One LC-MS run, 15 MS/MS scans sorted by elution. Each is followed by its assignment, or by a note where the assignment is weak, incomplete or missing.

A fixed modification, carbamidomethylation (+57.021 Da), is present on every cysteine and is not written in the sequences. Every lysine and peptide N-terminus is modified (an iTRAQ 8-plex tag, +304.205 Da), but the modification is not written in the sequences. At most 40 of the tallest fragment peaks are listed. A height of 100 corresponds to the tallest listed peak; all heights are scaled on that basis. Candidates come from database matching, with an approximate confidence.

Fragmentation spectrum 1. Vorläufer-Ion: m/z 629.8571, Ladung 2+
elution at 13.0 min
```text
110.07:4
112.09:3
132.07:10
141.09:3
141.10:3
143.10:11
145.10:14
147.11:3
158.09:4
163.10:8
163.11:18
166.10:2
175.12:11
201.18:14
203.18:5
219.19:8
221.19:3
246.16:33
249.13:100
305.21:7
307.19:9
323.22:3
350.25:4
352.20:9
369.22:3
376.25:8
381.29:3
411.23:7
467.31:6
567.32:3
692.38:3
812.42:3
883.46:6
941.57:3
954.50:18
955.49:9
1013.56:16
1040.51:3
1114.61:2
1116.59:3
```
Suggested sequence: AASSAPTPPR (0.80)
Neutral mass: 1257.700 Da
Assigned peaks: 175.12 [y1+], 369.22 [y3+], 567.32 [y5+], 812.42 [y8+], 883.46 [y9+], 376.25 [b1+], 692.38 [b5+], 158.09 [y1-NH3+], 352.20 [y3-NH3+], 112.09 [immonium R-NH3]

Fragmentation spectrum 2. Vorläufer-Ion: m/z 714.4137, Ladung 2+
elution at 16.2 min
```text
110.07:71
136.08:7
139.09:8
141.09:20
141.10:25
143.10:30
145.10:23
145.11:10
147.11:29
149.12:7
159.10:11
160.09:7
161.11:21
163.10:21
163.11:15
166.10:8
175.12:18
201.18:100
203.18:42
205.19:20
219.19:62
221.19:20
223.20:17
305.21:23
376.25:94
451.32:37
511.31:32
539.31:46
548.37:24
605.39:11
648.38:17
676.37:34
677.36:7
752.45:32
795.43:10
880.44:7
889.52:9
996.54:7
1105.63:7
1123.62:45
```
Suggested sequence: AYHFGPK (0.90)
Mass error: -3.8 ppm | Matched intensity: 42% | Bond coverage: 6 of 6 | Neutral mass: 1426.813 Da | Order not fixed by the main ion series: none
Assigned peaks: 451.32 [y1+], 548.37 [y2+], 605.39 [y3+], 752.45 [y4+], 889.52 [y5+], 376.25 [b1+], 539.31 [b2+], 676.37 [b3+], 511.31 [a2+], 648.38 [a3+], 110.07 [immonium H], 136.08 [immonium Y], 305.21 [cleaved tag]

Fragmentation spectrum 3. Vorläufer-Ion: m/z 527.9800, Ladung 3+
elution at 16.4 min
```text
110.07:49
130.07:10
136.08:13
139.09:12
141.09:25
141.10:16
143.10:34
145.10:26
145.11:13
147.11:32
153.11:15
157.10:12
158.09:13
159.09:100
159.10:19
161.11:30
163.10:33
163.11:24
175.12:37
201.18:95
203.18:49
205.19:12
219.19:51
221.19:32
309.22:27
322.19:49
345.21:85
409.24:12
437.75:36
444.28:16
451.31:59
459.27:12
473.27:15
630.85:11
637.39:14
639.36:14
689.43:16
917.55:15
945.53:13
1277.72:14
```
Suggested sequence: RIDQGAWK (0.75)
Neutral mass: 1580.918 Da
Assigned peaks: 451.31 [y1+], 637.39 [y2+], 689.43 [b3+], 345.21 [b3++], 409.24 [b4++], 437.75 [b5++], 945.53 [b6+], 473.27 [b6++], 917.55 [a6+], 159.09 [immonium W]

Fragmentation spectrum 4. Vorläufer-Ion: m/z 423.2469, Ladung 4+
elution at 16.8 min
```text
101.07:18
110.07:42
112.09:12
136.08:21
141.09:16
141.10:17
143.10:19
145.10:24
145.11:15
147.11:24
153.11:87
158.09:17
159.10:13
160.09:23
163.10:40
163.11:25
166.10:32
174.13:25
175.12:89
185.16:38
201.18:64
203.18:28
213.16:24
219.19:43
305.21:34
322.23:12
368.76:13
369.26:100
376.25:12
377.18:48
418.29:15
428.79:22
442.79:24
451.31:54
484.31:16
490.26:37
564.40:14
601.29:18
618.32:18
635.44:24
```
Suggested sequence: KFTSQLSDR (0.90)
Mass error: -5.1 ppm | Matched intensity: 35% | Bond coverage: 6 of 8 | Neutral mass: 1688.958 Da | Order not fixed by the main ion series: T3-S4, S7-D8
Assigned peaks: 175.12 [y1+], 377.18 [y3+], 490.26 [y4+], 618.32 [y5+], 369.26 [b1++], 442.79 [b2++], 158.09 [y1-NH3+], 601.29 [y5-NH3+], 484.31 [b3-H2O++], 101.07 [immonium Q], 112.09 [immonium R-NH3], 305.21 [cleaved tag]

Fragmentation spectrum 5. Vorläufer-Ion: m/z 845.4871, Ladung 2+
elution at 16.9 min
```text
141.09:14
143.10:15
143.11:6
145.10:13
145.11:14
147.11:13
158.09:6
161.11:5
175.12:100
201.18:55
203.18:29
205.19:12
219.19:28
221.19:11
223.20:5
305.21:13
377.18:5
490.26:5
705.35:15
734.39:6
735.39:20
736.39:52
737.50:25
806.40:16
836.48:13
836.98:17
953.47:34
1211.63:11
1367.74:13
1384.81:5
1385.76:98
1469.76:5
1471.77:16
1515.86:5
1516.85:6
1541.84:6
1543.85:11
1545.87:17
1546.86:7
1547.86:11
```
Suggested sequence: KFTSQLSDR (0.90)
Mass error: -4.4 ppm | Matched intensity: 34% | Bond coverage: 6 of 8 | Neutral mass: 1688.960 Da | Order not fixed by the main ion series: S4-Q5, S7-D8
Assigned peaks: 175.12 [y1+], 377.18 [y3+], 490.26 [y4+], 705.35 [y6+], 806.40 [y7+], 953.47 [y8+], 737.50 [b1+], 1515.86 [b8+], 158.09 [y1-NH3+], 836.48 [precursor-H2O++], 836.98 [precursor-NH3++], 305.21 [cleaved tag], 1516.85 [b8+ isotope]

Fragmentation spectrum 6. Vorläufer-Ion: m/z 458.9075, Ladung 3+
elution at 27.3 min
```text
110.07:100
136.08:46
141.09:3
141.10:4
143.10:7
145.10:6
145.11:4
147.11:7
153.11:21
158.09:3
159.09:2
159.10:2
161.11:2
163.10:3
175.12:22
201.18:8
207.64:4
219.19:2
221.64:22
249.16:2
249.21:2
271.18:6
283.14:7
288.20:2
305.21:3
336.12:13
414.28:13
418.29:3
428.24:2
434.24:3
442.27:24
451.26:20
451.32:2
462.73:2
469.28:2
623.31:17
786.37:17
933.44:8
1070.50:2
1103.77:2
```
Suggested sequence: HFYGDYLR (0.90)
Mass error: -2.0 ppm | Matched intensity: 76% | Bond coverage: 6 of 7 | Neutral mass: 1373.701 Da | Order not fixed by the main ion series: G4-D5
Assigned peaks: 175.12 [y1+], 288.20 [y2+], 451.26 [y3+], 623.31 [y5+], 786.37 [y6+], 933.44 [y7+], 442.27 [b1+], 221.64 [b1++], 462.73 [b5++], 158.09 [y1-NH3+], 271.18 [y2-NH3+], 434.24 [y3-NH3+], 414.28 [a1+], 336.12 [internal-YGD], 110.07 [immonium H], 136.08 [immonium Y]

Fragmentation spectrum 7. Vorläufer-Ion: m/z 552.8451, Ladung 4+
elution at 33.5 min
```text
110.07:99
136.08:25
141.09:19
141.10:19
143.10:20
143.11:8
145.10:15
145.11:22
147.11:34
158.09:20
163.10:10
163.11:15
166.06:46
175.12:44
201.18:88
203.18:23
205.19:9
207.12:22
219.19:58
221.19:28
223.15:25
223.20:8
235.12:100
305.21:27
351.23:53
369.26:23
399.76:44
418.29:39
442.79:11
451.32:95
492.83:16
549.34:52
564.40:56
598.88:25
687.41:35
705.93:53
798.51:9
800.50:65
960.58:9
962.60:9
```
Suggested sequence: KFVNVVDPHIK (0.99)
Mass error: -2.1 ppm | Matched intensity: 40% | Bond coverage: 8 of 10 | Neutral mass: 2207.351 Da | Order not fixed by the main ion series: V3-N4, V6-D7
Assigned peaks: 451.32 [y1+], 564.40 [y2+], 351.23 [y3++], 798.51 [y4+], 399.76 [y4++], 369.26 [b1++], 442.79 [b2++], 549.34 [b4++], 598.88 [b5++], 705.93 [b7++], 110.07 [immonium H], 305.21 [cleaved tag]

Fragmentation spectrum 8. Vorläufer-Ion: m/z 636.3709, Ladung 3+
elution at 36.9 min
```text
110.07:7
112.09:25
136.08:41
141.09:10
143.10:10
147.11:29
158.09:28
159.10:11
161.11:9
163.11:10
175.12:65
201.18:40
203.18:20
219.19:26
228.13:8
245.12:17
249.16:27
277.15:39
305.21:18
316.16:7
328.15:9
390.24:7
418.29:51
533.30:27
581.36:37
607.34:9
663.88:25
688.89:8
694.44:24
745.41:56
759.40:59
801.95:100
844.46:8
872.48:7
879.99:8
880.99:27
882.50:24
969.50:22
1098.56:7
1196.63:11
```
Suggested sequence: LYIVQARPETVASR (0.90)
Mass error: -1.8 ppm | Matched intensity: 60% | Bond coverage: 6 of 13 | Neutral mass: 1906.091 Da | Order not fixed by the main ion series: V4-R7, P8-E9, T10-S13
Assigned peaks: 175.12 [y1+], 533.30 [y5+], 759.40 [y7+], 607.34 [y11++], 663.88 [y12++], 745.41 [y13++], 418.29 [b1+], 581.36 [b2+], 694.44 [b3+], 158.09 [y1-NH3+], 245.12 [y2-NH3+], 316.16 [y3-NH3+], 969.50 [y9-NH3+], 1196.63 [y11-NH3+], 228.13 [internal-VQ], 249.16 [internal-YI-CO], 277.15 [internal-YI], 328.15 [internal-PET], 112.09 [immonium R-NH3], 136.08 [immonium Y]

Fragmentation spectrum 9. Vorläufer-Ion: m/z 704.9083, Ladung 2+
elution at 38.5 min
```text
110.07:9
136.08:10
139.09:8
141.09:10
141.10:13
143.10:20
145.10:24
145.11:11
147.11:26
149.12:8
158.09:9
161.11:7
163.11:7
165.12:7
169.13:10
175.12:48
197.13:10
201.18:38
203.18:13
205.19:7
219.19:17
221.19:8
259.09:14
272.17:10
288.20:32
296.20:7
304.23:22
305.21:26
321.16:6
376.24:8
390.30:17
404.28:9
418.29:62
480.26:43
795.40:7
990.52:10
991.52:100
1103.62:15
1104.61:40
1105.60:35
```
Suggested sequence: no peptide assigned
Neutral mass: 1407.802 Da

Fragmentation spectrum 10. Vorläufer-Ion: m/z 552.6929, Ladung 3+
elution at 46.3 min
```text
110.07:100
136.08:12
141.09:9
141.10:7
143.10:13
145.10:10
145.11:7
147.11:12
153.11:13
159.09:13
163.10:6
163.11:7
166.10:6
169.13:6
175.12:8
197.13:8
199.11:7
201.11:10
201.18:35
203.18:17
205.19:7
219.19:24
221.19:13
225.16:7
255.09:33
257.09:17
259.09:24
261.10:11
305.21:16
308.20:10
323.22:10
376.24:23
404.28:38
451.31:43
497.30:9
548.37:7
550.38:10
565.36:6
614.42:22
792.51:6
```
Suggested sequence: VPIHLELVK (0.90)
Mass error: -1.6 ppm | Matched intensity: 39% | Bond coverage: 7 of 8 | Neutral mass: 1655.057 Da | Order not fixed by the main ion series: P2-I3
Assigned peaks: 451.31 [y1+], 550.38 [y2+], 792.51 [y4+], 404.28 [b1+], 614.42 [b3+], 376.24 [b4++], 497.30 [b6++], 110.07 [immonium H]

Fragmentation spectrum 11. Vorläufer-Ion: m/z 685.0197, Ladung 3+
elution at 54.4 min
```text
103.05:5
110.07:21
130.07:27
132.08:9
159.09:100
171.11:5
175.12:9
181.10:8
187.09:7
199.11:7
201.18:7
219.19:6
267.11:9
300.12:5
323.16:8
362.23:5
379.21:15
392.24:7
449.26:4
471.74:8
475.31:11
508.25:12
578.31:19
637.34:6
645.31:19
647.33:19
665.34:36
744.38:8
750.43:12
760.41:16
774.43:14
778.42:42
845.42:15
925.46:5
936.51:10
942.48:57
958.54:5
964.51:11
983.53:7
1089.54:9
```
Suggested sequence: no reliable match
Neutral mass: 2052.037 Da

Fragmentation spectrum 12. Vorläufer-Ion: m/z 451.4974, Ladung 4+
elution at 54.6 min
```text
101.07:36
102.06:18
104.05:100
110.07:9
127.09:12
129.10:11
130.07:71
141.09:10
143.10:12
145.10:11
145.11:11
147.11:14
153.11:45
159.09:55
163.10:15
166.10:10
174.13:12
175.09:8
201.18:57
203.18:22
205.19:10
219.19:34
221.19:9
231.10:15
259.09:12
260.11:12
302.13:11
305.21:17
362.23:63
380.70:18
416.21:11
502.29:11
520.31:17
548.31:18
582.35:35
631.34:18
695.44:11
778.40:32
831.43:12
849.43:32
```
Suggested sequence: GWTEAMQLMK (0.99)
Mass error: -4.2 ppm | Matched intensity: 54% | Bond coverage: 6 of 9 | Neutral mass: 1801.960 Da | Order not fixed by the main ion series: T3-E4, M6-Q7, M9-K10
Assigned peaks: 582.35 [y2+], 695.44 [y3+], 362.23 [b1+], 548.31 [b2+], 778.40 [b4+], 849.43 [b5+], 631.34 [b3-H2O+], 831.43 [b5-H2O+], 520.31 [a2+], 231.10 [internal-TE], 260.11 [internal-MQ], 302.13 [internal-TEA], 101.07 [immonium Q], 102.06 [immonium E], 104.05 [immonium M], 159.09 [immonium W], 305.21 [cleaved tag]

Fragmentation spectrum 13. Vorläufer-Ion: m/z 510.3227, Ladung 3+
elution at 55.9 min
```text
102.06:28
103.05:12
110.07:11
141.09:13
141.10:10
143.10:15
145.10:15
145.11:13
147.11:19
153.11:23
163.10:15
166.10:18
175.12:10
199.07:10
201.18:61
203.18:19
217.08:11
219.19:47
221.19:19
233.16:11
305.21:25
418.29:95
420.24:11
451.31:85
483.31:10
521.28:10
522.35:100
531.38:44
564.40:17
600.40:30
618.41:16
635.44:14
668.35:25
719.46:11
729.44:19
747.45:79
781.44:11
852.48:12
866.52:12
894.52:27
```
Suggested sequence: LISEFIAK (0.98)
Mass error: -1.5 ppm | Matched intensity: 58% | Bond coverage: 7 of 7 | Neutral mass: 1527.946 Da | Order not fixed by the main ion series: none
Assigned peaks: 451.31 [y1+], 522.35 [y2+], 635.44 [y3+], 418.29 [b1+], 531.38 [b2+], 618.41 [b3+], 747.45 [b4+], 894.52 [b5+], 600.40 [b3-H2O+], 729.44 [b4-H2O+], 719.46 [a4+], 866.52 [a5+], 199.07 [internal-SE-H2O], 217.08 [internal-SE], 102.06 [immonium E], 305.21 [cleaved tag]

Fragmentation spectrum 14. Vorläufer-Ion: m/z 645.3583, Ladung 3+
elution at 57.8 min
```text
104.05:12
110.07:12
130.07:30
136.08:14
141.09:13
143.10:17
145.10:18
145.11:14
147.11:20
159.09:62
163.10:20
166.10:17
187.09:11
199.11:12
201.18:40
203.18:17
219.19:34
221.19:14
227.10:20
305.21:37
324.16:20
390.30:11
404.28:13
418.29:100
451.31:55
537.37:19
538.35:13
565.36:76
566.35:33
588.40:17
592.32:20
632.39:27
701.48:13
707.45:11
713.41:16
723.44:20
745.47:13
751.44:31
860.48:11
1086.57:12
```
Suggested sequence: IFWPPEFFDK (0.98)
Mass error: -3.5 ppm | Matched intensity: 54% | Bond coverage: 7 of 9 | Neutral mass: 1933.053 Da | Order not fixed by the main ion series: P5-E6, F8-D9
Assigned peaks: 451.31 [y1+], 713.41 [y3+], 860.48 [y4+], 1086.57 [y6+], 592.32 [y7++], 418.29 [b1+], 565.36 [b2+], 751.44 [b3+], 390.30 [a1+], 537.37 [a2+], 723.44 [a3+], 199.11 [internal-PE-CO], 227.10 [internal-PE], 324.16 [internal-PPE], 159.09 [immonium W], 305.21 [cleaved tag]

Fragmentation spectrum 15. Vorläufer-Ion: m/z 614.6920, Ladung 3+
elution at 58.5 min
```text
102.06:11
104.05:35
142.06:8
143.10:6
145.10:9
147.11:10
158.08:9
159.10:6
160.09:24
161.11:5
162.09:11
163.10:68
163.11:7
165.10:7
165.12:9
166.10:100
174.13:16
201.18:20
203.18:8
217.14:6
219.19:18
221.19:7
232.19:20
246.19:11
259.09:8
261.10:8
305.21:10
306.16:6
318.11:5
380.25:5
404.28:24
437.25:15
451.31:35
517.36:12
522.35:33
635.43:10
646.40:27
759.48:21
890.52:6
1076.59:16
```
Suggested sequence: VIELMEGMLAK (0.99)
Mass error: -4.0 ppm | Matched intensity: 37% | Bond coverage: 9 of 10 | Neutral mass: 1841.054 Da | Order not fixed by the main ion series: E6-G7
Assigned peaks: 451.31 [y1+], 522.35 [y2+], 635.43 [y3+], 404.28 [b1+], 517.36 [b2+], 646.40 [b3+], 759.48 [b4+], 890.52 [b5+], 1076.59 [b7+], 318.11 [internal-MEG], 102.06 [immonium E], 104.05 [immonium M], 305.21 [cleaved tag]

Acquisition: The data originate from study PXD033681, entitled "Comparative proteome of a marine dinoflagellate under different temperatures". The sample comes from Prorocentrum donghaiense. Conditions of this sample: material: cells; medium: K medium in filtered seawater (30 psu); itraq mix: 19, 22, 25 and 28 °C, two biological replicates each. Proteins were cut into peptides with trypsin. Fragmentation was carried out by HCD, with Q Exactive as the instrument.